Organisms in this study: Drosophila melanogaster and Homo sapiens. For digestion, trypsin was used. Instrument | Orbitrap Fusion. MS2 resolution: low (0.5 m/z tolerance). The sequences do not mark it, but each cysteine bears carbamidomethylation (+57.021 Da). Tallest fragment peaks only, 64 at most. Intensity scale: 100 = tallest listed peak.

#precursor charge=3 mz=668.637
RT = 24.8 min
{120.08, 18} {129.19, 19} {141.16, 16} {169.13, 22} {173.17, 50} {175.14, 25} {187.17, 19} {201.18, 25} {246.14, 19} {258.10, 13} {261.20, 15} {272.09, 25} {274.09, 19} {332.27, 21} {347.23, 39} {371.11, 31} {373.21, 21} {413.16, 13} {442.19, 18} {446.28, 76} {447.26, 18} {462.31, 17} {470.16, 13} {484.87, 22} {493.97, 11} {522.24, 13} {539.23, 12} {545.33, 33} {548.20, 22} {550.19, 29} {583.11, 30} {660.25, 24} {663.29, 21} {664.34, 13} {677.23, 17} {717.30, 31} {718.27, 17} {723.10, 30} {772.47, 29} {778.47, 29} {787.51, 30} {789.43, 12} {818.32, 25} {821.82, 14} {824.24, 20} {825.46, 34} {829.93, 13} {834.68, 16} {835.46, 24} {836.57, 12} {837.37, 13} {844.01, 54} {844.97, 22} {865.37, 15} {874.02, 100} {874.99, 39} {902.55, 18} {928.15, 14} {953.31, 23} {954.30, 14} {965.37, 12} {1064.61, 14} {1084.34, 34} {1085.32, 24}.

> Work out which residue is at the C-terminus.
Arginine, R.

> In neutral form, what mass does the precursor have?
Taking the proton mass 1.00728 off the m/z and then multiplying by 3 gives 2002.889 Da.

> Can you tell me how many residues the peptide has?
The peptide has 17 residues.

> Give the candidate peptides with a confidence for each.
SGLPAEDHLMEFEQNMR
Confidence: firm, 99%

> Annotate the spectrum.
120.08 imm. F | 175.14 y1 | 258.10 b3 | 548.20 y4 | 583.11 y14+++ | 660.25 y5-NH3 | 677.23 y5 | 824.24 y6 | 825.46 y13++ | 874.02 y14++ | 953.31 y7 | 954.30 y7 M+1 | 1084.34 y8 | 1085.32 y8 M+1

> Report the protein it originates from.
DNA polymerase zeta subunit 2 (PolZ2, Q9VNE1, Drosophila melanogaster), residues 98 to 114.